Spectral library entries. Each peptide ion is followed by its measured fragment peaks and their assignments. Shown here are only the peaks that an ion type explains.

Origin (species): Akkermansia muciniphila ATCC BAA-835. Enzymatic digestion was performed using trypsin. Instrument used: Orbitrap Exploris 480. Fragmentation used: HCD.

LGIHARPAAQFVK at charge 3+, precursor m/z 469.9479
562.820 / 100 y10++,
647.873 / 86 y12++,
508.294 / 84 b10++,
110.071 / 73 Imm-H,
129.102 / 68 y1-H2O+,
120.081 / 65 Imm-F,
375.549 / 57 y10+++,
147.113 / 55 y1+,
494.293 / 52 y9++,
432.252 / 36 y12+++,
130.086 / 36 y1-NH3+,
581.829 / 23 b11++,
143.118 / 22 a2+,
619.364 / 20 y11++,
1015.576 / 20 b10+,
171.113 / 16 b2+,
246.182 / 15 y2+,
413.246 / 14 y11+++,
760.433 / 13 y7+,
987.581 / 9 y9+,
1162.657 / 8 b11+,
444.265 / 8 b9++,
887.522 / 7 b9+,
101.071 / 7 Imm-Q,
639.361 / 6 y12-NH3++,
324.702 / 6 b6++
Confidence in the match: confident